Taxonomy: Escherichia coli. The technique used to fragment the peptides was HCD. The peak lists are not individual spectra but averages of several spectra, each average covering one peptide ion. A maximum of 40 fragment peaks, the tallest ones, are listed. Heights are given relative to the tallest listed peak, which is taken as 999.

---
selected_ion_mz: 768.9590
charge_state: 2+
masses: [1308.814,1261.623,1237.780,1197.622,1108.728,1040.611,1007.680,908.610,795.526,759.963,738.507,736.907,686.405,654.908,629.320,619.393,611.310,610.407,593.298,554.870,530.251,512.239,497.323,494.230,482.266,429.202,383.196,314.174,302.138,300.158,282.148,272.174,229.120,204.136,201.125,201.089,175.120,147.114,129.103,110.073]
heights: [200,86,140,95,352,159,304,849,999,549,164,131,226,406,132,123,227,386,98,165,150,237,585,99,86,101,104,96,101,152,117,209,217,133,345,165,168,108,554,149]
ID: EVAETVLGKLPKPR
Probability: 0.99
Modifications: none | Chemical formula: C69H121N19O20 | Matched intensity: 80% | Cleavages seen: 11 of 13 | Source protein: tRNA modification GTPase MnmE (mnmE, P25522) | Position in protein: 31-44 | Stretches of unproven order: E1-V2, P11-K12
Marked peaks: [(175.12, "y1"), (272.17, "y2"), (497.32, "y4"), (610.41, "y5"), (738.51, "y6"), (795.53, "y7"), (908.61, "y8"), (1007.68, "y9"), (1108.73, "y10"), (554.87, "y10++"), (1237.78, "y11"), (619.39, "y11++"), (1308.81, "y12"), (654.91, "y12++"), (229.12, "b2"), (300.16, "b3"), (429.20, "b4"), (530.25, "b5"), (629.32, "b6"), (1040.61, "b10"), (282.15, "b3-H2O"), (512.24, "b5-H2O"), (611.31, "b6-H2O"), (201.13, "a2"), (759.96, "precursor-H2O++"), (201.09, "internal AE"), (302.14, "internal AET")]